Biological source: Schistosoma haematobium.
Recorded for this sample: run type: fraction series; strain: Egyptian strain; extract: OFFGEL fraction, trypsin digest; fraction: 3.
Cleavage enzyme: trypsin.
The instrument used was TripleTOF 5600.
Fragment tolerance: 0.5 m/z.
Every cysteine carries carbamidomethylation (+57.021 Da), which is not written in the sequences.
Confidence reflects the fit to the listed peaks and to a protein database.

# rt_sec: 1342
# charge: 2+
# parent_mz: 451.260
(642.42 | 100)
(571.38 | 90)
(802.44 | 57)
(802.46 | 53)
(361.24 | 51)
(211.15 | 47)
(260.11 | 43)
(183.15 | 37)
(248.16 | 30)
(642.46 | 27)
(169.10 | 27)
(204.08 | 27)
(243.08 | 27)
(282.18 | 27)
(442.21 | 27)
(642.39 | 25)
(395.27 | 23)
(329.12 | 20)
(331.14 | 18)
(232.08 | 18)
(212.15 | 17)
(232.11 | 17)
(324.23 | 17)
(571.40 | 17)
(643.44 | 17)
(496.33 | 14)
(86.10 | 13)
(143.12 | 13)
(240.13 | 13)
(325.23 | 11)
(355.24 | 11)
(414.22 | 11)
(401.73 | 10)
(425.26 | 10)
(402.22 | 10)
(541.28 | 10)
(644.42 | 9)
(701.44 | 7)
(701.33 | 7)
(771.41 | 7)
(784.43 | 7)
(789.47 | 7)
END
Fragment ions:
* 248.16 = y2 +TK
* 361.24 = y3 +I
* 571.38 = y5 +PI
* 642.42 = y6 +A
* 802.44 = y7 +C
* 401.73 = y7^2
* 260.11 = b2 +VC
* 331.14 = b3 +A
* 541.28 = b5 +PI
* 784.43 = y7-H2O
* 232.08 = a2
* 442.21 = p-H2O^2
* 86.10 = immonium L/I
Best match: VCAPIITK (0.75) / CVTLPALK (0.15)
The evidence is split between these peptides.